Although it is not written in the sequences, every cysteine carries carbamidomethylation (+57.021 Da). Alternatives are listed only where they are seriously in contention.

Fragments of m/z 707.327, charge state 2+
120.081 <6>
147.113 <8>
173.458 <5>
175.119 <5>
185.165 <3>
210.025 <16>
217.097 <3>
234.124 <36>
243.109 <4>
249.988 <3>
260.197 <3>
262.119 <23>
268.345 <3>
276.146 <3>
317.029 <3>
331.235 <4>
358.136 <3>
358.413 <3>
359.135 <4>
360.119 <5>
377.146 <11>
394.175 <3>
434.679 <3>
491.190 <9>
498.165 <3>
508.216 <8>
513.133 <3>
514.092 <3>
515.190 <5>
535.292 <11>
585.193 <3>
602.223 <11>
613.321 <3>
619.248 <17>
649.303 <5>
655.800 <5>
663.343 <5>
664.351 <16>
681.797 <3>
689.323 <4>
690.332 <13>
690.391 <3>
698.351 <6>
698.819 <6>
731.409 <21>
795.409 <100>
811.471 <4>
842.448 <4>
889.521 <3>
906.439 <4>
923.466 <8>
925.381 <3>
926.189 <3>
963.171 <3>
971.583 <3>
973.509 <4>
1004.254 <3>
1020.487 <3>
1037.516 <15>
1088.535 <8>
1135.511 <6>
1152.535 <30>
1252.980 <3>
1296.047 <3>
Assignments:
ion	m/z
y1+ +K	147.113
y2+ +I	260.197
y3+ +A	331.235
y5+ +GM[+15.9949]	535.292
y6+ +Y	698.351
y7+ +P	795.409
y8+ +Q	923.466
y9+ +N	1037.516
y10+ +D	1152.535
b2+ +NF	262.119
b3+ +D	377.146
b4+ +N	491.190
b5+ +Q	619.248
y7-CH4SO+	731.409
y8-NH3+	906.439
y9-CH4SO+	973.509
y9-NH3+	1020.487
y10-CH4SO+	1088.535
y10-NH3+	1135.511
b3-H2O+	359.135
b3-NH3+	360.119
b5-NH3+	602.223
a2+	234.124
prec-NH3++	698.819
NQ internal	243.109
DNQ internal	358.136
PYGM[+15.9949]AI internal	649.303
imm(F)	120.081
Candidate: NFDNQPYGM[+15.9949]AIK (0.99)
Mods: oxidation on M9
Calculated mass: 1412.6395 Da
Matched intensity: 70%
Backbone bonds with an ion: 9 of 11
From protein: Saccharopine dehydrogenase NADP binding domain-containing protein (cbdbA9, A0A916KLF9)

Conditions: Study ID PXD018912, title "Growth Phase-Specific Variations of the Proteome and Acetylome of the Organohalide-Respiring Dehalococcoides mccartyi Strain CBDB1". The sample material stems from Dehalococcoides mccartyi CBDB1. Experimental condition: strain: CBDB1; material: cells; medium: carbonate-buffered synthetic medium with acetate, hydrogen and 1,2,3-trichlorobenzene. Digestion was done with trypsin.